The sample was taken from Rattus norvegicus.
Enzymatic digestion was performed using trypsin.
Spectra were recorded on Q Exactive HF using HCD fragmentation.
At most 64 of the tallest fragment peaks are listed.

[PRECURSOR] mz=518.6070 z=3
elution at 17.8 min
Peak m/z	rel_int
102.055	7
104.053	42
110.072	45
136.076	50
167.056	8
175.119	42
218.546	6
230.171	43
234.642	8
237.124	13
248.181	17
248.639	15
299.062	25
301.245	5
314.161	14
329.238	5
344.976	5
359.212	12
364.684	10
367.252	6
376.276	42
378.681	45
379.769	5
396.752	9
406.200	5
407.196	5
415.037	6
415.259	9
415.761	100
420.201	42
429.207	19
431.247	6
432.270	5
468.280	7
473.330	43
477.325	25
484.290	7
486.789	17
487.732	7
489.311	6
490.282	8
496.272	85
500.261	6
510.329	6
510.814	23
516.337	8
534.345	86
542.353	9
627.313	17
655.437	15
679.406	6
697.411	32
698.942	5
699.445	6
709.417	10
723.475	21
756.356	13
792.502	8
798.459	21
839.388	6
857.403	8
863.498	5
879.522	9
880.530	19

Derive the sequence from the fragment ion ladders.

For precursor m/z 518.6070 and charge 3+: neutral mass 1552.799 Da.

With water plus a proton (19.018) as the starting point, the y ladder from the C-terminus reads:
y1 376.276: +357.258 = K(+229.16)
y2 477.325: +101.049 = T
y3 534.345: +57.020 = G
y4 697.411: +163.066 = Y
y5 798.459: +101.048 = T
MH+ - last y ion: 755.35 = residues left unassigned

b series, read from the N-terminus, beginning at a proton (1.007):
b1 359.212: +358.205 = E with the terminal +229.16
b2 496.272: +137.060 = H
b3 627.313: +131.041 = M
b4 756.356: +129.043 = E
b5 857.403: +101.047 = T

The peptide assignment is (+229.16)-EHMETYGTK(+229.16), for which the calculated mass is 1552.796 Da.

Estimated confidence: 0.99
Interpreted peaks: 376.276 is y1; 477.325 is y2; 534.345 is y3; 697.411 is y4; 798.459 is y5; 359.212 is b1; 496.272 is b2; 248.639 is b2++; 627.313 is b3; 314.161 is b3++; 756.356 is b4; 378.681 is b4++; 857.403 is b5; 429.207 is b5++; 516.337 is y3-H2O; 839.388 is b5-H2O; 420.201 is b5-H2O++; 468.280 is a2; 102.055 is imm E; 104.053 is imm M; 110.072 is imm H; 136.076 is imm Y; 230.171 is intact tag